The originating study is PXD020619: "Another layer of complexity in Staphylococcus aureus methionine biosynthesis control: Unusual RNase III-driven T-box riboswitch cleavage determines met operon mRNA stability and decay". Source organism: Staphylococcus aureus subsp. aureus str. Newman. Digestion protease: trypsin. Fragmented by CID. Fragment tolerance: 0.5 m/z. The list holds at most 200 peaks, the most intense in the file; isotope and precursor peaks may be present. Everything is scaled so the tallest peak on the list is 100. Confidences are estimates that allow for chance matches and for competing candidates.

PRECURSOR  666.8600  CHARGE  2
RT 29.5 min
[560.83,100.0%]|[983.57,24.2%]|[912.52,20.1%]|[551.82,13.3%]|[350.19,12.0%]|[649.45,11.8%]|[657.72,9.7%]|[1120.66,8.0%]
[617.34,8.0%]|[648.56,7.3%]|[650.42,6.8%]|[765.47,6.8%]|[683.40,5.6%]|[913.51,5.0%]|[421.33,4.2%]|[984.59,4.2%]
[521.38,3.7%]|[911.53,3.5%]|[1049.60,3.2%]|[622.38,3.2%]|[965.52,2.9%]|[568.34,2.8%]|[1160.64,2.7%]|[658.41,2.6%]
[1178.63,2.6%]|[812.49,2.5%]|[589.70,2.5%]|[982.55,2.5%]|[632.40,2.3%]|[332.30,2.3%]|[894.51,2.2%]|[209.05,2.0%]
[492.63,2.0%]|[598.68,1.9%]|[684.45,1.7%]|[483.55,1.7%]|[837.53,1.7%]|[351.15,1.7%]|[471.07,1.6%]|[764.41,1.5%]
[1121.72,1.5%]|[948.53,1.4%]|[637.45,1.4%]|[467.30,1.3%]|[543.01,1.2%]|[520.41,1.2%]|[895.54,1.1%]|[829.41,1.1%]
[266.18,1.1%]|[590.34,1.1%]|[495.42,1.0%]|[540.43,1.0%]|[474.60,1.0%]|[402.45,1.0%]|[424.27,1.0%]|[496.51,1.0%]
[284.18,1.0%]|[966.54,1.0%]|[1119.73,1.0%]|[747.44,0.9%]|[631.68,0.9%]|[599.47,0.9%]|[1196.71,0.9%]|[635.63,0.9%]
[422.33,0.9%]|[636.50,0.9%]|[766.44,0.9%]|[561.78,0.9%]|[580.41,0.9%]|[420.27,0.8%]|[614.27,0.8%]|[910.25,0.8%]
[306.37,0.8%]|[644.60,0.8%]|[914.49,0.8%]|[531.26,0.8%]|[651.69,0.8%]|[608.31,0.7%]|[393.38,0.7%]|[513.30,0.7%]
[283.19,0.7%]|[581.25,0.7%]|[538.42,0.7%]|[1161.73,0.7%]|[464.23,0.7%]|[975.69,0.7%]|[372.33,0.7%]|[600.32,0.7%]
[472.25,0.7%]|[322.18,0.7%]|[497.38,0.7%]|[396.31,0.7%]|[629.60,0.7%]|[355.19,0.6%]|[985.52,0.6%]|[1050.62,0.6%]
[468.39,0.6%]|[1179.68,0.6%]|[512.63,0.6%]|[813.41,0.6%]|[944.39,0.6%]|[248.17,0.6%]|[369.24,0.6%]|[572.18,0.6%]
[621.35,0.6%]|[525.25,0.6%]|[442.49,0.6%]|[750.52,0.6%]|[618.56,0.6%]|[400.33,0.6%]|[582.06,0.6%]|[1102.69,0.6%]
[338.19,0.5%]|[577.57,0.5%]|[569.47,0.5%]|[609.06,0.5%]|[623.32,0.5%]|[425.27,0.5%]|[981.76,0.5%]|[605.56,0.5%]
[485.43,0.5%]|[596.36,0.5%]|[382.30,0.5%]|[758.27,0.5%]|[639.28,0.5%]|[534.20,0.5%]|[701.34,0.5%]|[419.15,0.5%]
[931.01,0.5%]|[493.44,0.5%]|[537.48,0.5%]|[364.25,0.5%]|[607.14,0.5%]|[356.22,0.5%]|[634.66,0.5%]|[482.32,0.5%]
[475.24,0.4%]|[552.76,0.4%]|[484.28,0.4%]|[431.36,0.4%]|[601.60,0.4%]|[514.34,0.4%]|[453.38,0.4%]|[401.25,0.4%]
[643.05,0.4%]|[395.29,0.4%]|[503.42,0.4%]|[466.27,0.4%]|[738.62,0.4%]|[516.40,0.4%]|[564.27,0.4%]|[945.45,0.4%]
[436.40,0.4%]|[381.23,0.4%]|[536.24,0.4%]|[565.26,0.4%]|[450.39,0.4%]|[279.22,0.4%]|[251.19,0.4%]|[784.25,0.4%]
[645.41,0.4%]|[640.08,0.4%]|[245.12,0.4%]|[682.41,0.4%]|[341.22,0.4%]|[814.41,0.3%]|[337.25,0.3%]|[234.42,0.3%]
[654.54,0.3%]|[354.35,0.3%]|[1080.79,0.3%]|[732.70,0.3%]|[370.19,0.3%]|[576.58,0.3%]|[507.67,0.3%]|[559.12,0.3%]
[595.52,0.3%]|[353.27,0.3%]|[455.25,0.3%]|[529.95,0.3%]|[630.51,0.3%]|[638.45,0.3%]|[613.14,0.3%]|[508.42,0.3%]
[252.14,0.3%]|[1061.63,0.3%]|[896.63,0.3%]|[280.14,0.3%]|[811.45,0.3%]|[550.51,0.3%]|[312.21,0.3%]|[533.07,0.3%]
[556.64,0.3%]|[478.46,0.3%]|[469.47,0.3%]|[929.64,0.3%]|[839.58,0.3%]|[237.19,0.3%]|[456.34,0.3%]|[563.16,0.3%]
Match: VIHAFDETK(+8)EK(+8) (99%)
Calculated mass: 1331.7056 Da
Explained intensity: 66%
Bonds covered: 10 of 10
Source protein: HTH-type transcriptional regulator MgrA (mgrA, P0C1S0)
Residues: 137-147
Fragment ions: 332.30 [b3-H2O], 350.19 [b3], 351.15 [b3 13C], 421.33 [b4], 422.33 [b4 13C], 521.38 [y4], 551.82 [y9-H2O²⁺], 560.83 [y9²⁺], 568.34 [b5], 569.47 [b5 13C], 617.34 [y10²⁺], 632.40 [y5-H2O], 657.72 [precursor-H2O²⁺], 683.40 [b6], 684.45 [b6 13C], 765.47 [y6], 766.44 [y6 13C], 812.49 [b7], 813.41 [b7 13C], 894.51 [y7-H2O], 895.54 [y7-H2O 13C], 912.52 [y7], 913.51 [b8], 914.49 [b8 13C], 965.52 [y8-H2O], 966.54 [y8-H2O 13C], 983.57 [y8], 984.59 [y8 13C], 1049.60 [b9], 1050.62 [b9 13C], 1120.66 [y9], 1121.72 [y9 13C], 1160.64 [b10-H2O], 1161.73 [b10-H2O 13C], 1178.63 [b10], 1179.68 [b10 13C]